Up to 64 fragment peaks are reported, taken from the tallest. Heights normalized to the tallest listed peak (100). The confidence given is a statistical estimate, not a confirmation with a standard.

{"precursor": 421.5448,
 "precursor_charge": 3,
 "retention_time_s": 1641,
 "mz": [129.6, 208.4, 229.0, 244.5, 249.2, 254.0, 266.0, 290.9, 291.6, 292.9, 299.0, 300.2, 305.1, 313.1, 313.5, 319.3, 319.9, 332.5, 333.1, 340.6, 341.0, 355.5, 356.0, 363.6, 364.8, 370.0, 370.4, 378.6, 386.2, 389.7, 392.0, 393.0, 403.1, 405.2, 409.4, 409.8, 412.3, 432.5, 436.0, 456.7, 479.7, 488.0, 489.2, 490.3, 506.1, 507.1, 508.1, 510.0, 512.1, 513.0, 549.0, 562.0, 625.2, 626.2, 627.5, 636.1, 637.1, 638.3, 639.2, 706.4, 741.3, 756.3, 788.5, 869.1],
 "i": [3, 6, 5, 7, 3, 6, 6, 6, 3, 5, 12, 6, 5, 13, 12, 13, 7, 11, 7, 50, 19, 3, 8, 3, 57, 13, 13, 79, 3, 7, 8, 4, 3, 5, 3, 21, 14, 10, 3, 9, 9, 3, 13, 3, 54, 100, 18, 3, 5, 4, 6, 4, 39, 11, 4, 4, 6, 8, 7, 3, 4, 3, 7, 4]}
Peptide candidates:
#1 FHINLMN(+0.98)SGTK | strong
Modifications: deamidation on N7
Formula: C55H87N15O17S
Backbone bonds with an ion: 5 of 10
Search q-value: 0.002
From protein: Galectin (A0AAU7BBU7)
Position in protein: 44-54
Observed mass: 1261.613 Da
Stretches of unproven order: F1-N4, G9-K11
Assigned peaks:
ion	m/z
y3	305.1
y4	392.0
y5	507.1
y5^2	254.0
y6	638.3
y6^2	319.3
b4	512.1
b5	625.2
b5^2	313.1
b6	756.3
b6^2	378.6
b8^2	479.7
b5 iso1	626.2

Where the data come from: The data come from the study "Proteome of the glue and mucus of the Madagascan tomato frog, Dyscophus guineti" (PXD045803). Sample from Dyscophus guineti. Sample conditions: time: adult. For digestion, trypsin was used. Source instrument: Q Exactive. Fragments were measured at unit resolution, so match them within 0.5 m/z.